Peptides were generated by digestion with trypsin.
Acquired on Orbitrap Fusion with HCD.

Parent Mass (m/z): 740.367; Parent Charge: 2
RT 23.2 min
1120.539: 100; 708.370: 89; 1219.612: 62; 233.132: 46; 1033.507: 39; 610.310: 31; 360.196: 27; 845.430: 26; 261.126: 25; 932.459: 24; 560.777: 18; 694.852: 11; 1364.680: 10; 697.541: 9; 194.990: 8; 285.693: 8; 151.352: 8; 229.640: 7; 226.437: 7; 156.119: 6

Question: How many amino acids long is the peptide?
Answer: It contains 13 residues.

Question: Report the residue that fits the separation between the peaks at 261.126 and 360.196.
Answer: Spacing 99.070 -> valine (V), residue mass 99.068.

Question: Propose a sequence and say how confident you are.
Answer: M[+15.9949]IVSTSHELAGYR
Estimated probability: 99%

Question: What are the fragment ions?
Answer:
* 233.13 = a2
* 261.13 = b2
* 360.20 = b3
* 560.78 = y10^2+
* 610.31 = y11^2+
* 708.37 = y6
* 845.43 = y7
* 932.46 = y8
* 1033.51 = y9
* 1120.54 = y10
* 1219.61 = y11

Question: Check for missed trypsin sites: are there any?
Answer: No, none.

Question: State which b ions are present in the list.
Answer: b2 and b3.

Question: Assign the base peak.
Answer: mz=1120.539; ion=y10; description=the last 10 residues (STSHELAGYR), charge 1+

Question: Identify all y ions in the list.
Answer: y6, y7, y8, y9, y10 and y11.